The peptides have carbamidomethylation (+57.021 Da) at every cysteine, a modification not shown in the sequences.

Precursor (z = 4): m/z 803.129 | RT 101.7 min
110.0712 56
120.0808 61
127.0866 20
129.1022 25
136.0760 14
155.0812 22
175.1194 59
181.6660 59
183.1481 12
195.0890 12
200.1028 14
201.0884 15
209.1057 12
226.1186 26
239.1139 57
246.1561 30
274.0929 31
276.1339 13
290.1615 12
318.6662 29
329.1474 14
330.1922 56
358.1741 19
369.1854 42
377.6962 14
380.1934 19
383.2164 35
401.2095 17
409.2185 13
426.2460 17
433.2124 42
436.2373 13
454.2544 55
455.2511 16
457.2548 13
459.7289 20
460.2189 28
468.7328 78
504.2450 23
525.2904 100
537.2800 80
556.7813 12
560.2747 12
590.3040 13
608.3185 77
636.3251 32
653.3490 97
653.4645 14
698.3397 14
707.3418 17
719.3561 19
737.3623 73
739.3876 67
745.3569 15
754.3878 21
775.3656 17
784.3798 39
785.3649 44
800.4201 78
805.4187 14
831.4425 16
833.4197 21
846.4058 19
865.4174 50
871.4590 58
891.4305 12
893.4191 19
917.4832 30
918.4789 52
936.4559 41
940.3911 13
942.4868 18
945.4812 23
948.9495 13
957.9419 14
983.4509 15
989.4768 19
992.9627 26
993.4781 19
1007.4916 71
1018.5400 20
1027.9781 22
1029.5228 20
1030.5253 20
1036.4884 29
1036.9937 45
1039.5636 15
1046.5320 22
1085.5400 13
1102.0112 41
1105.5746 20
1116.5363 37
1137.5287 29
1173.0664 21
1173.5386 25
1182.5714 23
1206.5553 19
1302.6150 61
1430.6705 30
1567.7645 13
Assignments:
175.1194 y1 +R
246.1561 y2 +A
383.2164 y3 +H
454.2544 y4 +A
525.2904 y5 +A
653.3490 y6 +Q
800.4201 y7 +F
871.4590 y8 +A
436.2373 y8^2
942.4868 y9 +A
1029.5228 y10 +S
1116.5363 y11 +S
1302.6150 y13 +GE
1430.6705 y14 +Q
1567.7645 y15 +H
784.3798 y15^2
893.4191 y17^2 +AF
992.9627 y19^2 +AQ
1036.4884 y20^2 +S
1102.0112 y21^2 +M
1137.5287 y22^2 +A
1173.0664 y23^2 +A
239.1139 b2 +HT
409.2185 b4 +IG
537.2800 b5 +Q
608.3185 b6 +A
737.3623 b7 +E
369.1854 b7^2
865.4174 b8 +Q
433.2124 b8^2
936.4559 b9 +A
468.7328 b9^2
1007.4916 b10 +A
504.2450 b10^2
636.3251 y6-17
318.6662 y6-17^2
707.3418 y14-17^2
775.3656 y15-18^2
948.9495 y18-17^2
1027.9781 y20-17^2
590.3040 b6-18
719.3561 b7-18
459.7289 b9-18^2
460.2189 b9-17^2
989.4768 b10-18
200.1028 int QA
201.0884 int AE
209.1057 int AH
276.1339 int FQ
329.1474 int QAE
358.1741 int SAQA
110.0712 immonium H
120.0808 immonium F
1030.5253 y10 13C
1036.9937 y20^2 13C
Ranking:
- HTIGQAEQAAMSAQAFHQGESSAAFQAAHAR, firm
Chemical formula: C135H205N45O45S; Calculated mass: 3208.4857 Da; Protein match: ESAT-6-like protein EsxG (esxG, O53692); Location: 27-57; Precursor neutral mass: 3208.487 Da; Order taken from the database: H1-T2, I3-G4, A13-Q14, A15-F16, G19-E20

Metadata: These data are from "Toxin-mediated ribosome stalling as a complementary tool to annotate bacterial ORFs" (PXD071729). The specimen is from Mycobacterium tuberculosis H37Rv. Protease used: trypsin. Recorded on Orbitrap Eclipse.